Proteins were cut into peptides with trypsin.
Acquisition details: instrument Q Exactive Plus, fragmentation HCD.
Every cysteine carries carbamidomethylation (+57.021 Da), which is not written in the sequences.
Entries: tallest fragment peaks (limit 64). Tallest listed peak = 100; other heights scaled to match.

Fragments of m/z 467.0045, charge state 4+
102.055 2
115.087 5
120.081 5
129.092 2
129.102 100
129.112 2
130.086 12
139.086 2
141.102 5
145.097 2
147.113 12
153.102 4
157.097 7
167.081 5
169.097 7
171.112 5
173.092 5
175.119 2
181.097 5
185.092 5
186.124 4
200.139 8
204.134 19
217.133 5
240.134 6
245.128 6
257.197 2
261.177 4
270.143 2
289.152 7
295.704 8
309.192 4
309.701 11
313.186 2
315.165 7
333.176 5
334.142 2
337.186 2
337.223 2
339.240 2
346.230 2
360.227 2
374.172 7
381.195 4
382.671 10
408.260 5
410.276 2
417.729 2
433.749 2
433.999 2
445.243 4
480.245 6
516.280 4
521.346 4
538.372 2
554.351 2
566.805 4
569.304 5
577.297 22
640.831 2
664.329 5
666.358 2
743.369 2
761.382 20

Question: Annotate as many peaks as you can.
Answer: 147.113 -> y1 +K, 204.134 -> y2 +G, 333.176 -> y3 +E, 480.245 -> y4 +F, 577.297 -> y5 +P, 289.152 -> y5^2, 664.329 -> y6 +S, 761.382 -> y7 +P, 381.195 -> y7^2, 445.243 -> y8^2 +K, 516.280 -> y10^2 +AA, 566.805 -> y11^2 +T, 257.197 -> b2 +KK, 129.102 -> b2^2, 417.729 -> b7^2, 130.086 -> y1-NH3, 186.124 -> y2-H2O, 315.165 -> y3-H2O, 743.369 -> y7-H2O, 339.240 -> b3-NH3, 538.372 -> b5-H3PO4, 145.097 -> internal TA-CO, 157.097 -> internal PS-CO, 167.081 -> internal PS-H2O, 173.092 -> internal TA, 185.092 -> internal PS, 200.139 -> internal AK, 217.133 -> internal PF-CO, 245.128 -> internal PF, 270.143 -> internal PTA, 313.186 -> internal KPS, 334.142 -> internal FEG, 374.172 -> internal PFE, 102.055 -> imm E, 120.081 -> imm F

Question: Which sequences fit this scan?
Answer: KKVLS[Phospho]PTAAKPSPFEGK (98%)

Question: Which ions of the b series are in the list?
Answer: b2 and b7.

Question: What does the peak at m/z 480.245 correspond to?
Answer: It is y4 at m/z 480.245: the last 4 residues (FEGK), charge 1+.